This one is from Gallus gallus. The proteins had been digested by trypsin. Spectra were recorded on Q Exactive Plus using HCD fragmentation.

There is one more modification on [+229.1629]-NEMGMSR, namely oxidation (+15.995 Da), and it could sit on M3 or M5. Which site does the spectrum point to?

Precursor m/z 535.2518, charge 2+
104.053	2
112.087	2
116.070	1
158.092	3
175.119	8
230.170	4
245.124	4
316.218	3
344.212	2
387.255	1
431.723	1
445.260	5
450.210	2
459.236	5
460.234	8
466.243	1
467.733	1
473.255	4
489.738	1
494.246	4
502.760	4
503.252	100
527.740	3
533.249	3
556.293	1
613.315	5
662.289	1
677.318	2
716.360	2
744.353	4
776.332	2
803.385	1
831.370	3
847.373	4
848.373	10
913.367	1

Modification site M3, peptide [+229.1629]-NEM[+15.9949]GMSR. It is M3, and not M5, that fits y4 at 450.210 and b4 at 677.318.

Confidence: secure, 98%
Annotated peaks: 175.119 is y1; 450.210 is y4; 344.212 is b1; 473.255 is b2; 677.318 is b4; 158.092 is y1-NH3; 245.124 is y2-NH3; 533.249 is y5-CH4SO; 662.289 is y6-CH4SO; 556.293 is b3-CH4SO; 613.315 is b4-CH4SO; 744.353 is b5-CH4SO; 316.218 is a1; 445.260 is a2; 503.252 is precursor-CH4SO++; 104.053 is Imm-M; 112.087 is Imm-R-NH3; 230.170 is tag ion